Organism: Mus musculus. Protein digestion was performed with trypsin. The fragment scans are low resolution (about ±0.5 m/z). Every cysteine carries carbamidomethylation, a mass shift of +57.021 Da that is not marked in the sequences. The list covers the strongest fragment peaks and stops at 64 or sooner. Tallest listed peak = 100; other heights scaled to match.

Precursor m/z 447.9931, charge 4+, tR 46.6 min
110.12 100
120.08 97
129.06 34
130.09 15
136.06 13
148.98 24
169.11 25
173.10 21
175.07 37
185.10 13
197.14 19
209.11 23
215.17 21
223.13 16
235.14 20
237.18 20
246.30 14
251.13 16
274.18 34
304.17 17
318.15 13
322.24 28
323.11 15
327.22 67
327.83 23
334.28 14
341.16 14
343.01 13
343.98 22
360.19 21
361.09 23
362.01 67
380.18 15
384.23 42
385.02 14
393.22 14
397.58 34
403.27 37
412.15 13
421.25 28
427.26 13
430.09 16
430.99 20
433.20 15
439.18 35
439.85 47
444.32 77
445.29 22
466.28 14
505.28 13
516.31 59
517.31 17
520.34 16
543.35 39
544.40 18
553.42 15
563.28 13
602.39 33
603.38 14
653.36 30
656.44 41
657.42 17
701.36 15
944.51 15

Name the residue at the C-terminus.
Arginine, symbol R.

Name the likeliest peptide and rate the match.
{"SPHVVFNGSAHLVPTAR": "99%"}

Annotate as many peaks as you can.
ion	m/z
immonium H	110.12
immonium F	120.08
y4	444.32
y6	656.44
y5	543.35
y1	175.07
b4-H2O	403.27
b4	421.25
b3	322.24
y4 isotope	445.29
y5 isotope	544.40
y6 isotope	657.42
b3-H2O	304.17
b5	520.34
a4	393.22
y2	246.30
b6++	334.28
y4-NH3	427.26
y10++	505.28
b2	185.10

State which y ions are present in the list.
y1, y2, y4, y5, y6 and y10.